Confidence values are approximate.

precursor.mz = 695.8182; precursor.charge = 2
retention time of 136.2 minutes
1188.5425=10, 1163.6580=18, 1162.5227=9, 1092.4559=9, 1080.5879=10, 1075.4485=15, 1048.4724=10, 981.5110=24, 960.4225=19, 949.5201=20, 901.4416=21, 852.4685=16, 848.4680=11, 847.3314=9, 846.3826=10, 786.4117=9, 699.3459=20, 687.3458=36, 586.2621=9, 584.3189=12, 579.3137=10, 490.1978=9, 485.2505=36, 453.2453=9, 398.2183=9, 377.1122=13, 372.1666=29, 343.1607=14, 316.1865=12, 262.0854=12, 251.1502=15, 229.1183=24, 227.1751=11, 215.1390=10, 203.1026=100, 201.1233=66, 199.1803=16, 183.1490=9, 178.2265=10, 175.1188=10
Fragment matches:
* 203.1026 = y2
* 316.1865 = y3
* 453.2453 = y4
* 687.3458 = y6
* 786.4117 = y7
* 901.4416 = y8
* 1048.4724 = y9
* 1162.5227 = y10
* 229.1183 = b2
* 343.1607 = b3
* 490.1978 = b4
* 1075.4485 = b9
* 1188.5425 = b10
* 586.2621 = b10-NH3^2
* 201.1233 = a2
* 251.1502 = HL internal
* 262.0854 = NM[Oxidation] internal
* 372.1666 = SFH internal
* 377.1122 = NM[Oxidation]D internal
* 398.2183 = FHL internal
* 485.2505 = SFHL internal
Sequence: DLNM[Oxidation]DVSFHLPS, probability 99%
Modifications: oxidation on M4; Theoretical neutral mass: 1389.6235 Da; Mass error: -1.2 ppm; Matched intensity: 65%; Bond coverage: 8 of 11; Source protein: Complement C3 (C3, P01027); Position in protein: 1291-1302; Observed mass: 1389.622 Da; Cleavage: one end was not made by the enzyme; Residues whose order the peaks leave open: D1-L2, S7-F8, P11-S12

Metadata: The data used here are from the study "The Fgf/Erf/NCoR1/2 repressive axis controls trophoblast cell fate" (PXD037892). Species of origin: Mus musculus. Recorded for this sample: strain: TSGFP trophoblast stem cell line; material: trophoblast stem cells; genotype: Tbl1x-3xFlag overexpression; treatment: PD0325901; dose: 3 µM; extract: anti-FLAG co-immunoprecipitation of nuclear extract, on-bead digest; method: Orbitrap Fusion Lumos. The digestion used trypsin. Peptide fragmentation: HCD.